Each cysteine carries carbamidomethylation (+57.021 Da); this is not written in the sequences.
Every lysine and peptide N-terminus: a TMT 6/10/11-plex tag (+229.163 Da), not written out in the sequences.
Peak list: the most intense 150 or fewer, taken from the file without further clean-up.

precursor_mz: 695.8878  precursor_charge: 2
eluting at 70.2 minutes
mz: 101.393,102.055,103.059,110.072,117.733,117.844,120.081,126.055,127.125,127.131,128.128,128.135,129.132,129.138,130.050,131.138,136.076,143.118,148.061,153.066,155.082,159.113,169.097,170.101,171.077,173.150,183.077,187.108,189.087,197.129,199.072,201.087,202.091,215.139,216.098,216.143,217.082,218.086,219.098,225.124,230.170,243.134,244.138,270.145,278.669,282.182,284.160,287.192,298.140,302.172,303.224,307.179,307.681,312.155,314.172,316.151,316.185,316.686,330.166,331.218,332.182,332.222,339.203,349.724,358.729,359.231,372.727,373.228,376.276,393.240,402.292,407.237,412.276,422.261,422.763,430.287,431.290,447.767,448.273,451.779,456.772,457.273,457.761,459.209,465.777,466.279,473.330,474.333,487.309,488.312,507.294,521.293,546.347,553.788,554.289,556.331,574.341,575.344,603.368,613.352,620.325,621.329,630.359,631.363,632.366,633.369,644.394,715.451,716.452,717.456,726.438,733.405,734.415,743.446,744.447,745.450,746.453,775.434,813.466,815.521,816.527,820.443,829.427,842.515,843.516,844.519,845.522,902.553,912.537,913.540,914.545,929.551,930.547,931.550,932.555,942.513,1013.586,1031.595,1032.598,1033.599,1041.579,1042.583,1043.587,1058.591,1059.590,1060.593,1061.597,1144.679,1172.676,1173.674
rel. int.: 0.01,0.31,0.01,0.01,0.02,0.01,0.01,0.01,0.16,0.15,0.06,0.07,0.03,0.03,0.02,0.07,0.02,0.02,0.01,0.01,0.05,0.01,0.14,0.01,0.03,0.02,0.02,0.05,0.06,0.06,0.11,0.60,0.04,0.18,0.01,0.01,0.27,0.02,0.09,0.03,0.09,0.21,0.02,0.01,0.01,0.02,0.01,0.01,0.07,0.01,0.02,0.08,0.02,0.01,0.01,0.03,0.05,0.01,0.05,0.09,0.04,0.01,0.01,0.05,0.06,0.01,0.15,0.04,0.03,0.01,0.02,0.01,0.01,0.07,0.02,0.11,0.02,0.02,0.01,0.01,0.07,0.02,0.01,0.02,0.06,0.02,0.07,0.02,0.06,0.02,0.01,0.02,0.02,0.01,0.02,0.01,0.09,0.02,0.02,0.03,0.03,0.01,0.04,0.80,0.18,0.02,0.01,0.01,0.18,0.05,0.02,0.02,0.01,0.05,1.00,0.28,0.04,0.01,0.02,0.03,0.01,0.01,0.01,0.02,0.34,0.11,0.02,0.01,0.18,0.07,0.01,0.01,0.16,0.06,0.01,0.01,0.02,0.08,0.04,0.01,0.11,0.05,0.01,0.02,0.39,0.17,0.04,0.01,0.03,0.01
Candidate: TVGSGIVSEIEA
P(correct): 0.99
Modifications: only the fixed ones
Theoretical neutral mass: 1389.7554 Da
Explained intensity: 83%
Stretches of unproven order: E11-A12
Assigned peaks:
102.055	imm(E)
103.059	imm(E) iso1
127.125	reporter ion
127.131	reporter ion
128.128	reporter ion
128.135	reporter ion
129.132	reporter ion
129.138	reporter ion
131.138	reporter ion
159.113	internal-VS-CO
169.097	internal-VS-H2O
170.101	internal-VS-H2O iso1
187.108	internal-VS
189.087	internal-SE-CO
199.072	internal-SE-H2O
201.087	y2-H2O
202.091	y2-H2O iso1
215.139	internal-EI-CO
216.143	internal-EI-CO iso1
217.082	internal-SE
218.086	internal-SE iso1
219.098	y2
225.124	internal-EI-H2O
230.170	intact tag
243.134	internal-EI
244.138	internal-EI iso1
298.140	internal-VSE-H2O
303.224	a1
312.155	internal-SEI-H2O
314.172	y3-H2O
316.151	internal-VSE
330.166	internal-SEI
331.218	b1
332.182	y3
332.222	b1 iso1
402.292	a2
412.276	b2-H2O
430.287	b2
431.290	b2 iso1
459.209	internal-SEIE
487.309	b3
488.312	b3 iso1
546.347	a4
556.331	b4-H2O
574.341	b4
575.344	b4 iso1
603.368	a5
613.352	b5-H2O
631.363	b5
632.366	b5 iso1
633.369	b5 iso2
716.452	a6
717.456	a6 iso1
726.438	b6-H2O
744.447	b6
745.450	b6 iso1
746.453	b6 iso2
815.521	a7
816.527	a7 iso1
843.516	b7
844.519	b7 iso1
845.522	b7 iso2
902.553	a8
912.537	b8-H2O
913.540	b8-H2O iso1
914.545	b8-H2O iso2
930.547	b8
931.550	b8 iso1
932.555	b8 iso2
1031.595	a9
1032.598	a9 iso1
1033.599	a9 iso2
1041.579	b9-H2O
1042.583	b9-H2O iso1
1043.587	b9-H2O iso2
1059.590	b9
1060.593	b9 iso1
1061.597	b9 iso2
1144.679	a10
1172.676	b10
1173.674	b10 iso1

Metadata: Protease used: trypsin. Setup: Q Exactive, HCD.